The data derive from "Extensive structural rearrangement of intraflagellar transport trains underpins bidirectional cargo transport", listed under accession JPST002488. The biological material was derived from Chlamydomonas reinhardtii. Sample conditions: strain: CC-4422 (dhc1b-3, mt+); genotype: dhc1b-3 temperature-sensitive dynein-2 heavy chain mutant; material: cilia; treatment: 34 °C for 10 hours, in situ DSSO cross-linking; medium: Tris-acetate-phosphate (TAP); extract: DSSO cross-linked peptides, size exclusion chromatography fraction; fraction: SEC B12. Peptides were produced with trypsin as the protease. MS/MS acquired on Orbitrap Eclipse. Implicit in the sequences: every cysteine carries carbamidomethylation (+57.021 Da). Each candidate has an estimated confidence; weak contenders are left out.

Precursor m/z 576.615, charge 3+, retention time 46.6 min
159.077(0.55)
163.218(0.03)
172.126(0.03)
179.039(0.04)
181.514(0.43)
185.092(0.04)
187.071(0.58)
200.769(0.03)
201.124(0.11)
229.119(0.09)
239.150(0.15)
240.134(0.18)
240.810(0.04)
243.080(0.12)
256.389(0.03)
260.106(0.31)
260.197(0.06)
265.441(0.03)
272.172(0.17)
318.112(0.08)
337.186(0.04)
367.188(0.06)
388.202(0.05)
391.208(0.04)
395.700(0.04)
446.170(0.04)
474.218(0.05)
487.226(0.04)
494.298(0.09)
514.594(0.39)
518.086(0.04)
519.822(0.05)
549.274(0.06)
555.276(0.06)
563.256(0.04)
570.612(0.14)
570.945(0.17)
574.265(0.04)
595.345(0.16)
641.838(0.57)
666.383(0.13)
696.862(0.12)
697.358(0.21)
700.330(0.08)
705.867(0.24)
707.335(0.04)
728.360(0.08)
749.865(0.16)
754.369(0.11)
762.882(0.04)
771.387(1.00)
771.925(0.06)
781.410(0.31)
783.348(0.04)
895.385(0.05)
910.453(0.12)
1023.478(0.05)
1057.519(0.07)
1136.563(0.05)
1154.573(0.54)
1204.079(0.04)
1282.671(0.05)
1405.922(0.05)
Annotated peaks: 159.077 -> a2, 187.071 -> b2, 260.106 -> internal MQ, 260.197 -> y2, 318.112 -> b3, 388.202 -> internal MQK, 391.208 -> y7++, 446.170 -> b4, 474.218 -> b8++, 494.298 -> y4, 514.594 -> y13+++, 570.612 -> precursor-H2O+++, 570.945 -> precursor-NH3+++, 574.265 -> b5, 595.345 -> y5, 641.838 -> y11++, 666.383 -> y6, 696.862 -> y12-H2O++, 697.358 -> y12-NH3++, 705.867 -> y12++, 771.387 -> y13++, 781.410 -> y7, 910.453 -> y8, 1057.519 -> y9, 1136.563 -> y10-H2O, 1154.573 -> y10, 1282.671 -> y11
ID: GEMQKPFEDATYALK (confidence 0.99)
Formula: C77H118N18O25S
Monoisotopic mass: 1726.8236 Da
Bonds covered: 11 of 14
From protein: Peptidyl-prolyl cis-trans isomerase (CHLRE_16g671900v5, A8J3E3)
Position in protein: 220-234
Precursor neutral mass: 1726.823 Da